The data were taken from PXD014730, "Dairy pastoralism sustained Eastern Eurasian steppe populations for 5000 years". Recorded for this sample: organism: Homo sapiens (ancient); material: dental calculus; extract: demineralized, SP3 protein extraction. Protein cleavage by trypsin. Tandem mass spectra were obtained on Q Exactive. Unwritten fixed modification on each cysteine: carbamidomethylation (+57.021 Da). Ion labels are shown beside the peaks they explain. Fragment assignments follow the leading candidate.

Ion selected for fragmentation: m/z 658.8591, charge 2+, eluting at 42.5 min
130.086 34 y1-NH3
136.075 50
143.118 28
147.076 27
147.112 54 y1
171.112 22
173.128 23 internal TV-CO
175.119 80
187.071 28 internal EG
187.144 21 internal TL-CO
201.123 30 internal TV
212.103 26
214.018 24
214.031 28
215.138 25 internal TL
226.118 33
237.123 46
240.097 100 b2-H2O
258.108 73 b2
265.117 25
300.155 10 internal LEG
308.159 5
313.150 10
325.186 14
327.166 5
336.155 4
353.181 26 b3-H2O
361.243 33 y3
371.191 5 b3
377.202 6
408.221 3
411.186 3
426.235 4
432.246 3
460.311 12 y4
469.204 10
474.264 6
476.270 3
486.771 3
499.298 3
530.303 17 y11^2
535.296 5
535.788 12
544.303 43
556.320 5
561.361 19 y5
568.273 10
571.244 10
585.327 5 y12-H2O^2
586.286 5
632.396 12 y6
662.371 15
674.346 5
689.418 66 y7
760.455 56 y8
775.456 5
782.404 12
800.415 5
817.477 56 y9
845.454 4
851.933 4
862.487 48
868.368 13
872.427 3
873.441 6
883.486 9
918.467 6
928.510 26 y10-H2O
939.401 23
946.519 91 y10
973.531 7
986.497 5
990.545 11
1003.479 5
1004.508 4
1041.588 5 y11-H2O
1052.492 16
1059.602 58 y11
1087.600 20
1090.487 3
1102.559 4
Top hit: EQLEGAGATVTLK - 0.99
Chemical formula: C56H97N15O21
Theoretical neutral mass: 1315.6983 Da
Intensity explained: 53%
Bond coverage: 10 of 12
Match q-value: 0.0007